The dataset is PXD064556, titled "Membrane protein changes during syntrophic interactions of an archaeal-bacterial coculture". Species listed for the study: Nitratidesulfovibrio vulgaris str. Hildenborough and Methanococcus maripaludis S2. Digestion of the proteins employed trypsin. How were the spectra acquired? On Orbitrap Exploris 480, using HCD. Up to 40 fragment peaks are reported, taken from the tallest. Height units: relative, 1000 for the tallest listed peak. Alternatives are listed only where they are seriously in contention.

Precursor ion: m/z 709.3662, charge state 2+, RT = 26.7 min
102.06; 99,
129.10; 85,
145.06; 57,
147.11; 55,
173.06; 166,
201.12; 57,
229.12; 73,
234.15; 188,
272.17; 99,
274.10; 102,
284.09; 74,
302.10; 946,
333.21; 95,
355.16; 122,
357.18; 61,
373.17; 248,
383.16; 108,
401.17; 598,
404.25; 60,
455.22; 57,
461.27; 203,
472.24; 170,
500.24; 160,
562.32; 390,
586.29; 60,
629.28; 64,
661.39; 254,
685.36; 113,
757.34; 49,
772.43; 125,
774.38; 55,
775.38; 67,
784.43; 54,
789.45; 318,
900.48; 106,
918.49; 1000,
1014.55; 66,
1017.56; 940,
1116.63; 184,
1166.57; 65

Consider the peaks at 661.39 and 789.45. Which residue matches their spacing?
The residue mass of glutamine (Q) is 128.06, which matches the gap of 128.06.

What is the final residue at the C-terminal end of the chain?
It is lysine (K).

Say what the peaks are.
imm. E = 102.06 | y1-H2O = 129.10 | a2 = 145.06 | y1 = 147.11 | b2 = 173.06 | internal-VT = 201.12 | internal-EV = 229.12 | y2 = 234.15 | a3 = 274.10 | b3-H2O = 284.09 | b3 = 302.10 | y3 = 333.21 | internal-VEQ = 357.18 | a4 = 373.17 | b4-H2O = 383.16 | b4 = 401.17 | y4 = 404.25 | y5 = 461.27 | a5 = 472.24 | b5 = 500.24 | y6 = 562.32 | b6 = 629.28 | y7 = 661.39 | b7 = 757.34 | y8-NH3 = 772.43 | y8 = 789.45 | y9-H2O = 900.48 | y9 = 918.49 | y10 = 1017.56 | y11 = 1116.63 | b12-H2O = 1166.57

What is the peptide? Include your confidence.
N[+0.9840]GEVVEQVTGAVSK
Estimated confidence: 99%
Lower-ranked matches: none

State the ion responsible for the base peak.
At m/z 918.49: y9, corresponding to the last 9 residues (EQVTGAVSK), charge 1+.